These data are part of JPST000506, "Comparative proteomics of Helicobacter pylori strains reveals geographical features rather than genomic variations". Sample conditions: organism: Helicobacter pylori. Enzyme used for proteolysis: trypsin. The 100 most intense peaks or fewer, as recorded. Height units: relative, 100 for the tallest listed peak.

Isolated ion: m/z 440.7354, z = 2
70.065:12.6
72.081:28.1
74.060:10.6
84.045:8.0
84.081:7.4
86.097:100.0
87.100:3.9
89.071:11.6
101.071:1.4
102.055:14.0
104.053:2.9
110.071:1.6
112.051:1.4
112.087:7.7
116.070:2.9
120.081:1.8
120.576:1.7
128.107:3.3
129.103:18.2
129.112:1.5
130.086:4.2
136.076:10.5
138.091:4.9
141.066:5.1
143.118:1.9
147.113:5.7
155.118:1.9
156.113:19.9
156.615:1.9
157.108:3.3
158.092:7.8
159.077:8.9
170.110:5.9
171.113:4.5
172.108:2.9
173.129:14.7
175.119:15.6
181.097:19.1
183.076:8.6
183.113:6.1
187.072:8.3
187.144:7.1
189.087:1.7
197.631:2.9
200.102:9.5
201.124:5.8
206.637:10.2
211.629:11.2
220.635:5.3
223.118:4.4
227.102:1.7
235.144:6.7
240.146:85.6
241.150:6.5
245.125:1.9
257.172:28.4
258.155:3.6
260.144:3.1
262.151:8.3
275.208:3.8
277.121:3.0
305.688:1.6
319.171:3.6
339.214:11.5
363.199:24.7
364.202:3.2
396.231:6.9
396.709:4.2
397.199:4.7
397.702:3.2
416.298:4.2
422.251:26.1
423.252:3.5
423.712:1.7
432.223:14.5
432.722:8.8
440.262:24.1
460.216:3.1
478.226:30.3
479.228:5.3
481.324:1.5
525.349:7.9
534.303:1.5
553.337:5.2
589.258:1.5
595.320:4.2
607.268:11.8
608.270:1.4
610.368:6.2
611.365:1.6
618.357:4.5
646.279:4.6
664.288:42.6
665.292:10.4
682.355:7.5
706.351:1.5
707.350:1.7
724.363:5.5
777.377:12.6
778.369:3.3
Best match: REIYSGR (fair); or RLYESGR (speculative)
Different peptides fit this precursor.
Precursor neutral mass: 879.456 Da
Assigned peaks for the first candidate: y1 +R 175.119 | y3 +SG 319.171 | y5 +IY 595.320 | y6 +E 724.363 | b6 706.351 | y1-H2O 157.108 | y1-NH3 158.092 | a2 258.155 | p-NH3++ 432.223 | E-H2O immonium 84.045 | L/I immonium 86.097 | E immonium 102.055 | R-NH3 immonium 112.087 | R immonium 129.112 | Y immonium 136.076 | L/I immonium isotope 87.100 | p-NH3++ isotope 432.722